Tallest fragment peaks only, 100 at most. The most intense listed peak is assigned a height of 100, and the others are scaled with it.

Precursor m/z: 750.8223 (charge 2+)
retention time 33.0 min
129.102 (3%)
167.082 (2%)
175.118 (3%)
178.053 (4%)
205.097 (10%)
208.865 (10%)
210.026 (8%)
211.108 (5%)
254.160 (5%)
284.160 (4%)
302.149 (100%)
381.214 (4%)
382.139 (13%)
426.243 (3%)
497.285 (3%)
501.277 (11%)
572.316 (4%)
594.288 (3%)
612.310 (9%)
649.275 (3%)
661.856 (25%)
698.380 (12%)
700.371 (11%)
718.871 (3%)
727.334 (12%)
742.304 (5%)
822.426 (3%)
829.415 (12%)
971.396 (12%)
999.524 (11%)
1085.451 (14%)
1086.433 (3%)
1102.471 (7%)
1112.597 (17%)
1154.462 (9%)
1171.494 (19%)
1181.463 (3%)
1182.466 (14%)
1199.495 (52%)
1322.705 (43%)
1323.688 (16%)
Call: RPTAADDEDNNPW, 99%
Mods: none
Calculated mass: 1499.6277 Da
Matched intensity: 52%
Bond coverage: 9 of 12
Taxon: Amycolatopsis mediterranei
Precursor neutral mass: 1499.630 Da
Order not shown by the fragments: R1-P2, T3-A4, E8-D9
Peak identities: y_1 205.097, y_2 302.149, b_2 254.160, b_4 426.243, b_5 497.285, b_6 612.310, b_7 727.334, b_9 971.396, b_10 1085.451, b_11 1199.495, b_6-18 594.288, b_11-18 1181.463, b_11-17 1182.466, a_11 1171.494, parent-17^2 742.304

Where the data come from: The sample material stems from Amycolatopsis mediterranei S699. Recorded for this sample: material: cells. The proteins were cleaved with trypsin. The peptides were measured on Q Exactive.